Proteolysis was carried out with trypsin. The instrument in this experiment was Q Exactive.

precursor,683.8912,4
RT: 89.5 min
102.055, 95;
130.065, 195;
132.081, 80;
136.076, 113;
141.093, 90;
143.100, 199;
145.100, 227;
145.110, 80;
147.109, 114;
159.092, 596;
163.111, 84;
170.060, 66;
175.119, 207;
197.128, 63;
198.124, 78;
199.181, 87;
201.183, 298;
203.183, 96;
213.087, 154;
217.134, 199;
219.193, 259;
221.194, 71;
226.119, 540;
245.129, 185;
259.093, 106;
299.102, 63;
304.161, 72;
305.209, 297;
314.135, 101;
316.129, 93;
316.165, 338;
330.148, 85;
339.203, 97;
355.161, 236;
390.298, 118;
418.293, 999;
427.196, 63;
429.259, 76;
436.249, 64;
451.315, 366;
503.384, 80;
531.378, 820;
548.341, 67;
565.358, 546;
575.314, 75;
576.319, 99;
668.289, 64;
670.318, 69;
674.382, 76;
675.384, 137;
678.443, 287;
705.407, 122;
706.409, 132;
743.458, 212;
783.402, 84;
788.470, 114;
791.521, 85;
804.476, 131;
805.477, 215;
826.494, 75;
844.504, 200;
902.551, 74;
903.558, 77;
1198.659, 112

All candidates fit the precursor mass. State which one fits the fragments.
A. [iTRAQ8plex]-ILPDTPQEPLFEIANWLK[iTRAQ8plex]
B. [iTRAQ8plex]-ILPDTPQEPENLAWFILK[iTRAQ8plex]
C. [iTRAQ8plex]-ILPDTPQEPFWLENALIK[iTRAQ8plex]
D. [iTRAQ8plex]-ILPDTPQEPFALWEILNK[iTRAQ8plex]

Final answer: D, [iTRAQ8plex]-ILPDTPQEPFALWEILNK[iTRAQ8plex].

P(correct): 99%
Ion assignments:
immonium E: 102.055
immonium W: 159.092
int(PQ-CO): 198.124
int(PD): 213.087
int(PF-CO): 217.134
int(PQ): 226.119
int(PF): 245.129
tag ion: 305.209
int(PDT): 314.135
int(WE): 316.129
int(PFA): 316.165
int(PQE): 355.161
a1: 390.298
b1: 418.293
y1: 451.315
a2: 503.384
b2: 531.378
y2: 565.358
int(PDTPQE): 668.289
int(PQEPFA): 670.318
y3: 678.443
b4: 743.458
y4: 791.521
b5-H2O: 826.494
b5: 844.504
y5-H2O: 902.551
y5-H2O 13C: 903.558
b8: 1198.659